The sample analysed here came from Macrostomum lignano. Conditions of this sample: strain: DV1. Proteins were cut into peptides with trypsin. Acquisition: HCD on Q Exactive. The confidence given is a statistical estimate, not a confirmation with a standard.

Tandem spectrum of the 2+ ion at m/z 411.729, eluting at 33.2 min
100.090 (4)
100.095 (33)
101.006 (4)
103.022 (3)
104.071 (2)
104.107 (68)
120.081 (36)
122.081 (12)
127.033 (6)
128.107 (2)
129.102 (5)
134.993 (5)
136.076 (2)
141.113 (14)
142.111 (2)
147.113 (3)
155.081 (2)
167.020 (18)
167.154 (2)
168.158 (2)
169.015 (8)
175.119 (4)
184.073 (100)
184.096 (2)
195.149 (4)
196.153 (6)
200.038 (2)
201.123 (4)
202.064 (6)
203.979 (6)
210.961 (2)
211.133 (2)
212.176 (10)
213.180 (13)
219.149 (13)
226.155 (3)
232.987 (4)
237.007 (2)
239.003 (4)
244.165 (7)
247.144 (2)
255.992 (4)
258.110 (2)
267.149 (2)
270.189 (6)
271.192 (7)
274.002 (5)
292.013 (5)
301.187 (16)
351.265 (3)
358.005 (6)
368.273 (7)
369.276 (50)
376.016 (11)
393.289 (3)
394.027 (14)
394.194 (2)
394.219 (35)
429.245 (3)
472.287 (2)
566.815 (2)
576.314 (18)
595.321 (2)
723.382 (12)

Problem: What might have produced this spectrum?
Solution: VFFQGPK (confidence 0.99)

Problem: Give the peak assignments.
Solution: 120.081: F immonium | 129.102: y1-H2O | 147.113: y1 | 219.149: a2 | 226.155: y2-H2O | 244.165: y2 | 247.144: b2 | 301.187: y3 | 429.245: y4 | 576.314: y5 | 723.382: y6